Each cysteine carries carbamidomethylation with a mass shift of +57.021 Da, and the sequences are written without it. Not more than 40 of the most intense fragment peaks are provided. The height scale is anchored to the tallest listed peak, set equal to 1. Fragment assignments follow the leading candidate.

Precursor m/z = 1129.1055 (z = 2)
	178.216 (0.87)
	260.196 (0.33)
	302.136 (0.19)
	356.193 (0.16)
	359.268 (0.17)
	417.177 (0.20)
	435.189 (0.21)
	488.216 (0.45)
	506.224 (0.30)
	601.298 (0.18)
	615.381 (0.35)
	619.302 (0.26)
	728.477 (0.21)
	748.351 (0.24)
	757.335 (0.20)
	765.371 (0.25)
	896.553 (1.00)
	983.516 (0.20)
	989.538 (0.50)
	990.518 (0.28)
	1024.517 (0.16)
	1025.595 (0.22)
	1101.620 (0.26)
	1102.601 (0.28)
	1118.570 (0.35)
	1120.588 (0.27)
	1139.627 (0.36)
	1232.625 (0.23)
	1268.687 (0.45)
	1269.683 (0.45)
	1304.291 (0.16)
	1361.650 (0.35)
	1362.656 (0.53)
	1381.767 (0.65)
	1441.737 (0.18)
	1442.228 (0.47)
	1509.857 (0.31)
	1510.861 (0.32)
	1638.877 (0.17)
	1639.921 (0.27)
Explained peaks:
260.196,y2 +LK
359.268,y3 +V
615.381,y5 +QQ
728.477,y6 +I
896.553,y8 +PA
1025.595,y9 +E
1139.627,y10 +N
1268.687,y11 +E
1381.767,y12 +L
1509.857,y13 +K
1638.877,y14 +E
435.189,b4
506.224,b5 +A
619.302,b6 +L
748.351,b7 +E
989.538,b9 +KL
1118.570,b10 +E
1232.625,b11 +N
1361.650,b12 +E
765.371,b14 2+ +PA
417.177,b4-H2O
488.216,b5-H2O
601.298,b6-H2O
990.518,b18-H2O 2+
1120.588,parent-NH3 2+
302.136,int(TEA)
356.193,int(QQV)
1269.683,y11 13C
1362.656,b12 13C
1510.861,y13 13C
Candidate: GFTEALEKLENEPAIQQVLK
Estimated confidence: high, 99%
Theoretical neutral mass: 2256.2002 Da
Mass error: -1.6 ppm
Bond coverage: 13 of 19
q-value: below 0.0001
Neutral mass: 2256.196 Da

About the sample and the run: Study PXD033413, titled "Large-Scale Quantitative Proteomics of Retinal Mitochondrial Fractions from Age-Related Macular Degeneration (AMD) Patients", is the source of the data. The analysed material came from Homo sapiens. Digested with trypsin. What were the spectra measured on? Orbitrap Fusion Lumos.